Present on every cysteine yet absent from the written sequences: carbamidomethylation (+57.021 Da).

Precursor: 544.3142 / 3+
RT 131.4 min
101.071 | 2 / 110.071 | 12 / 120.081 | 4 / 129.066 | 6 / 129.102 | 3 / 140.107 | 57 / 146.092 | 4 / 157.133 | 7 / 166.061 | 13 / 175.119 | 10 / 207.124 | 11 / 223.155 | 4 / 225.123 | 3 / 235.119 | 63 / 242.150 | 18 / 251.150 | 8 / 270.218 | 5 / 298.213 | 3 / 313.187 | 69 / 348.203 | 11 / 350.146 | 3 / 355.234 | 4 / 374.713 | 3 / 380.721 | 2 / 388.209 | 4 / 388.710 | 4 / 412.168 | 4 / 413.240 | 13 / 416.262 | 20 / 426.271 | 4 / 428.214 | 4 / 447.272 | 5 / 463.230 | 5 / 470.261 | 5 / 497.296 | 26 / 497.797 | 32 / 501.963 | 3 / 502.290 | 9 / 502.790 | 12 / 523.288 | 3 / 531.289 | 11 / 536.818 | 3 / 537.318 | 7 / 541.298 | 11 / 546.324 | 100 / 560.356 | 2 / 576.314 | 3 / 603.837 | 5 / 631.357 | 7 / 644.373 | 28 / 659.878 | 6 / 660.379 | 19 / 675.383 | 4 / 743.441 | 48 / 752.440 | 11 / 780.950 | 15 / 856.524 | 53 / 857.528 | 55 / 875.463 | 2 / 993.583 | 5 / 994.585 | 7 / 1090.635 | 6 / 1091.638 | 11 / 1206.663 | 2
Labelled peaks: [(175.119, "y1"), (416.262, "y3"), (531.289, "y4"), (644.373, "y5"), (743.441, "y6"), (856.524, "y7"), (993.583, "y8"), (497.296, "y8++"), (1090.635, "y9"), (659.878, "y11++"), (129.066, "b2"), (313.187, "b3"), (426.271, "b4"), (541.298, "b5"), (388.209, "b7++"), (536.818, "y9-H2O++"), (523.288, "b5-H2O"), (101.071, "a2"), (348.203, "internal-PHL"), (350.146, "internal-DPH"), (355.234, "internal-GK[+56.0262]L"), (413.240, "internal-K[+56.0262]LD"), (447.272, "internal-PHLV"), (463.230, "internal-LDPH"), (470.261, "internal-GK[+56.0262]LD"), (560.356, "internal-PHLVL"), (675.383, "internal-PHLVLD"), (110.071, "immonium H"), (388.710, "b7++ 13C"), (497.797, "y8++ 13C"), (857.528, "y7 13C")]
Likeliest peptide: AGK[+56.0262]LDPHLVLDQLR - fairly high
Monoisotopic mass: 1629.9202 Da
Cleavages seen: 11 of 13
Neutral mass: 1629.921 Da

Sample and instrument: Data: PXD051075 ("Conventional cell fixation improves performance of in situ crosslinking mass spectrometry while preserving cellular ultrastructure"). The study's record names Escherichia coli and Homo sapiens. The protein sample was treated with trypsin for digestion. MS2 spectra: HCD, acquired on Orbitrap Eclipse.